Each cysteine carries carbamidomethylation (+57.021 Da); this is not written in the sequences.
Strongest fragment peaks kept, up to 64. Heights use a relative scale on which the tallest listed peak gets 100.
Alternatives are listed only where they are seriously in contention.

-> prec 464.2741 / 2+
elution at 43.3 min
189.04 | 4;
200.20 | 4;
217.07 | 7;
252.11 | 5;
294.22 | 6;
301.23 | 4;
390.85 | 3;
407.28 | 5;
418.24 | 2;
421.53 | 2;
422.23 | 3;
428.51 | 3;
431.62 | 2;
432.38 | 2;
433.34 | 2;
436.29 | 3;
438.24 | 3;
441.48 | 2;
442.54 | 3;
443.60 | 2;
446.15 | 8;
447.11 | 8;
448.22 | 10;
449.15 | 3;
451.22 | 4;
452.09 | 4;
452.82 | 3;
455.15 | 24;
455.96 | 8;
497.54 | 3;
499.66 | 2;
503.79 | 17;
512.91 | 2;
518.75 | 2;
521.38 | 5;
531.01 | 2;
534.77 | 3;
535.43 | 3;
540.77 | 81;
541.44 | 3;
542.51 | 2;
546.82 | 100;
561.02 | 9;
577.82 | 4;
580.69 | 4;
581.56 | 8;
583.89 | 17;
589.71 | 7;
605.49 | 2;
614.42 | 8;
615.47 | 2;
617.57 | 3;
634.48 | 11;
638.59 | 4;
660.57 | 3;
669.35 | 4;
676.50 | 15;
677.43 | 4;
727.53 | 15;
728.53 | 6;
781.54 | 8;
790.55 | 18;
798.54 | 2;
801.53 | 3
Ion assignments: b2 252.11 | y2 294.22 | y3 407.28 | b4 422.23 | precursor-H2O 2+ 455.15 | b5 521.38 | y5 605.49 | b6 634.48 | y6 676.50 | y6 isotope 677.43 | b7 781.54 | y7 790.55
Top candidate: HNAVVLFK
Confidence: almost certain, 99%
Calculated monoisotopic mass: 926.5338 Da | Precursor error: -0.2 ppm | Intensity explained: 20% | Bond coverage: 7 of 7 | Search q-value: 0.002 | Protein: CDP-glycerol glycerophosphotransferase family protein (NWMN_0187, A0A0H3KA93) | Position in protein: 426-433 | Taxon: Staphylococcus aureus

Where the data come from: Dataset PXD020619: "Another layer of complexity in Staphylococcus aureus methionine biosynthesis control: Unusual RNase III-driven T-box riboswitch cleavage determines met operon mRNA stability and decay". The sample under study is from Staphylococcus aureus subsp. aureus str. Newman. The protease here was trypsin. Fragmentation was carried out by CID. Expect fragment mass errors of up to 0.5 m/z.